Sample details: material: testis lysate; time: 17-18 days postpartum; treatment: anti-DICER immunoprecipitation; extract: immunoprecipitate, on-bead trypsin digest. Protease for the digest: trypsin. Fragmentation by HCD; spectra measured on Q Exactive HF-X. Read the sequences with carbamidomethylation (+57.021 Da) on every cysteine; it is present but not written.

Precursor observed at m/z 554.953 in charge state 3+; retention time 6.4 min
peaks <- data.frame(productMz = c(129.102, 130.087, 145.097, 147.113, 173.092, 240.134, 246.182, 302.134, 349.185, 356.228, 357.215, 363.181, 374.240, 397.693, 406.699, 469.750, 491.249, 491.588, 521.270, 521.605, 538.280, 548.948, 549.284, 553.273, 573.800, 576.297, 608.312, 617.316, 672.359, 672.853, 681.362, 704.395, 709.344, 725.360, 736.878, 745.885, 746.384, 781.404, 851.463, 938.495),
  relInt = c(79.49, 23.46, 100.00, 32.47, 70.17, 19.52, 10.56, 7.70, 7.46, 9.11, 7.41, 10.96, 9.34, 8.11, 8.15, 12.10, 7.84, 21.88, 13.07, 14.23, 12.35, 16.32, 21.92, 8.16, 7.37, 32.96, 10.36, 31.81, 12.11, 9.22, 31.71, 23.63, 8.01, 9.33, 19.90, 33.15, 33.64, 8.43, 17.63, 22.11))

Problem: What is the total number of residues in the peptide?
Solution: 15 amino acid residues.

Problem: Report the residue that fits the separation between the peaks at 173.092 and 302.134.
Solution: The match is glutamate (E): gap 129.042, residue mass 129.043.

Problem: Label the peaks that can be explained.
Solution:
- 129.102: y1-H2O
- 130.087: y1-NH3
- 145.097: a2
- 147.113: y1
- 173.092: b2
- 246.182: y2
- 302.134: b3
- 356.228: y3-H2O
- 357.215: y3-NH3
- 363.181: b7++
- 374.240: y3
- 397.693: b8-H2O++
- 406.699: b8++
- 469.750: y8++
- 521.270: y14+++
- 521.605: y14+++ isotope
- 538.280: y9++
- 548.948: precursor-H2O+++
- 549.284: precursor-H2O+++ isotope
- 573.800: y10++
- 576.297: y5
- 608.312: y11-H2O++
- 617.316: y11++
- 672.359: y12-H2O++
- 672.853: y12-NH3++
- 681.362: y12++
- 704.395: y6
- 709.344: b13++
- 725.360: b7
- 736.878: y13-H2O++
- 745.885: y13++
- 746.384: y13++ isotope
- 781.404: y14++
- 851.463: y7
- 938.495: y8

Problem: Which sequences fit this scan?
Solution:
* TAEKSAHSFKSDQVK 0.99